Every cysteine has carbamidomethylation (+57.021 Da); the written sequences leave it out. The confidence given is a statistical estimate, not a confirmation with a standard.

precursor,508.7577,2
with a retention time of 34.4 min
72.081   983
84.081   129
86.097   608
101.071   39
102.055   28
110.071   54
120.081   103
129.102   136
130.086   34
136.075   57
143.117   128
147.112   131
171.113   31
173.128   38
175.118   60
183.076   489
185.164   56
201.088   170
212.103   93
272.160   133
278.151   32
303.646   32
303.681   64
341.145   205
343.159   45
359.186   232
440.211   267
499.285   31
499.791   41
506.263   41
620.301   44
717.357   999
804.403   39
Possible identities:
#1 (+42.01)-SAVPNEVMK: very high
Modified residues: acetylation on the N-terminus | Formula: C43H73N11O15S | Monoisotopic mass: 1015.5008 Da | Mass error: +0.0 ppm | Bonds covered: 6 of 8 | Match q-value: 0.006 | Residues whose order the peaks leave open: S1-A2, E6-V7
Peak annotations: immonium V = 72.081; immonium K-NH3 = 84.081; a1 = 102.055; y1-H2O = 129.102; y1-NH3 = 130.086; int. AV-CO = 143.117; y1 = 147.112; int. AV = 171.113; b2-H2O = 183.076; b2 = 201.088; int. PN = 212.103; a3 = 272.160; y2 = 278.151; int. PNE = 341.145; int. NEV = 343.159; y6++ = 359.186; int. VPNE = 440.211; y4 = 506.263; y5 = 620.301; y6 = 717.357

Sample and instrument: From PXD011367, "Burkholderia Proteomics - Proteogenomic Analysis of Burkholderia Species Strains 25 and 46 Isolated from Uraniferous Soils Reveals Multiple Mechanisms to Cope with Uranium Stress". The sample was prepared from Burkholderia sp. H5.7(2011). Cell pellets lysed in SDS buffer with freeze-thaw and bead beating; SDS-PAGE lanes cut into four sections, in-gel trypsin digestion; nanoLC C18 60 min gradient, Q Exactive HF data-dependent MS/MS; three technical replicates. Experimental condition: strain: SRS-46; genome: SAMN08567954; material: cells; treatment: uranyl nitrate; dose: 1000 µM uranium; time: 1 day; medium: 4 M medium with 0.04% yeast extract. Digest: trypsin.